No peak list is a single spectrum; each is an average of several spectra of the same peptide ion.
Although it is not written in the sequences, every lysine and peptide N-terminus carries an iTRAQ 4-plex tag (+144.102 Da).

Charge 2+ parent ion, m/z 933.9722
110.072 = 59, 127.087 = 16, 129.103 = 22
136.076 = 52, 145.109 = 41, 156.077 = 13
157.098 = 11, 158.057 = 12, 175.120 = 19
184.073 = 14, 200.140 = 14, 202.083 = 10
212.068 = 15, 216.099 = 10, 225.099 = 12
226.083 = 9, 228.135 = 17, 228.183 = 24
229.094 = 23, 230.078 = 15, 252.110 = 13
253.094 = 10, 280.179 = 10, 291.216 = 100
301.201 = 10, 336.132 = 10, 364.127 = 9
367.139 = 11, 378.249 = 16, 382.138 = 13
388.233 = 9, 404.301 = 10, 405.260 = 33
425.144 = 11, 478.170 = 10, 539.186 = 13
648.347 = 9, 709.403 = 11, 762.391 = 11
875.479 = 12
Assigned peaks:
  291.22 y1 +K
  405.26 y2 +N
  648.35 y4 +EN
  762.39 y5 +N
  875.48 y6 +L
  388.23 y2-NH3
  145.11 whole tag
Possible sequences:
- NNNNFMLLNENNK (good, 90%)
Modified residues: only the fixed ones; Chemical formula: C73[13C]6H127N23[15N]2O25S; Monoisotopic mass: 1865.9298 Da; Share of listed intensity explained: 29%; Bond coverage: 5 of 12

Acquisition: organism=Plasmodium falciparum. Tandem mass spectra were obtained by HCD.